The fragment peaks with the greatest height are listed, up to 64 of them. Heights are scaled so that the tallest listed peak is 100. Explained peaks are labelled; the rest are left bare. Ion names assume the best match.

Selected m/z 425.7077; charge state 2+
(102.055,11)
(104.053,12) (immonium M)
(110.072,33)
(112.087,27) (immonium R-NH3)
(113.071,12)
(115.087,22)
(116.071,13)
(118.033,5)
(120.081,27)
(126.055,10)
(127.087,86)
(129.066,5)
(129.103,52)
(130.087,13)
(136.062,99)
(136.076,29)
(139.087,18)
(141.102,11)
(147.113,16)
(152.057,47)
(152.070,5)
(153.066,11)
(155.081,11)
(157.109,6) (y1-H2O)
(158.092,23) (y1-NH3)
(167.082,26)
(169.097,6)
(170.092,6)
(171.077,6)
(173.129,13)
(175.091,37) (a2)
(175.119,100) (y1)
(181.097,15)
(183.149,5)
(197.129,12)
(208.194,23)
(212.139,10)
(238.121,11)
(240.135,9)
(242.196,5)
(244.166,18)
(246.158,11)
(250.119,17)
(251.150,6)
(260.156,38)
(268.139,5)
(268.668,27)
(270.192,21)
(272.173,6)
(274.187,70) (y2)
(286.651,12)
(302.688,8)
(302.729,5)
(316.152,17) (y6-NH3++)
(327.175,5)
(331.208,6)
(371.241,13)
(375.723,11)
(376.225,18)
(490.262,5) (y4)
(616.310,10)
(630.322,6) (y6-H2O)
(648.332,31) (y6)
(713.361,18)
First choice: AMGTTDVR, 98%
Modifications: none
Elemental formula: C33H59N11O13S
Calculated monoisotopic mass: 849.4015 Da
Mass error: -0.7 ppm
Intensity explained: 26%
Backbone bonds with an ion: 4 of 7
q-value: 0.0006
Source protein: 60s ribosomal protein (NCU08344, Q7RW15)
Location: 54-61
Precursor neutral mass: 849.401 Da

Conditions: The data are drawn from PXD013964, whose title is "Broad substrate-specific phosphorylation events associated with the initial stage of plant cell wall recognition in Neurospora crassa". The sample derives from Neurospora crassa. The sample: strain: FGSC 2489; genotype: wild type; medium: Vogel's salts, pre-grown on 2% sucrose; treatment: cellobiose; dose: 0.5%; time: 2 minute; extract: IMAC phosphopeptide enrichment. The peptides come from proteins digested with trypsin. The measurements were made on Q Exactive.